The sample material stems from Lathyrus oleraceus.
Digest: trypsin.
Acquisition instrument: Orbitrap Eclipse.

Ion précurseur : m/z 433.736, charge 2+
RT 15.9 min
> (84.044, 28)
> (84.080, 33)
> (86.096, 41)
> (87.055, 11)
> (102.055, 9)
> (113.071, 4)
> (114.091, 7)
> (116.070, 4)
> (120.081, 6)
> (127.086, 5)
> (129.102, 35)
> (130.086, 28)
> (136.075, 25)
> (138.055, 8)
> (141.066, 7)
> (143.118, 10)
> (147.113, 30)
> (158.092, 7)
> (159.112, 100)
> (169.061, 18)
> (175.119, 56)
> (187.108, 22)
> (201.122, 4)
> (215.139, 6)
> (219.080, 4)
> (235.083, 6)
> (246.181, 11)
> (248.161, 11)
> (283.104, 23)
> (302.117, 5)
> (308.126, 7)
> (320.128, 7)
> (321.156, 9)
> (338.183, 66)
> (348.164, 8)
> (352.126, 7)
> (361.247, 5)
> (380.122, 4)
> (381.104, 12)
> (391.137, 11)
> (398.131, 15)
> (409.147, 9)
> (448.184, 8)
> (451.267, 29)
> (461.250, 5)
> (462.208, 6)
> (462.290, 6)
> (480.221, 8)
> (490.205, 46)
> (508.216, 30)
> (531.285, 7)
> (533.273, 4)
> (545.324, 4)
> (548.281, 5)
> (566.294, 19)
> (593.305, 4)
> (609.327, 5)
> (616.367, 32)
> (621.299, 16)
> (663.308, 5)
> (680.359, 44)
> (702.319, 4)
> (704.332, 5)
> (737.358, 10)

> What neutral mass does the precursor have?
In daltons, 865.457, from (m/z − 1.00728) × 2.

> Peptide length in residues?
Its length is 8 residues.

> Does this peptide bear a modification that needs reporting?
The answer is yes: oxidation on M4.

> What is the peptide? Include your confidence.
1. SVAM(ox)TITK (0.99)

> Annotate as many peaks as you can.
immonium K-NH3 = 84.080, immonium L/I = 86.096, y1-H2O = 129.102, y1-NH3 = 130.086, y1 = 147.113, a2 = 159.112, b2 = 187.108, y2 = 248.161, internal AM(ox)T-H2O = 302.117, internal AM(ox)T = 320.128, y3 = 361.247, y4 = 462.290, y5 = 609.327, y6-CH4SO = 616.367, y6 = 680.359

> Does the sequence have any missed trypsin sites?
No site was missed.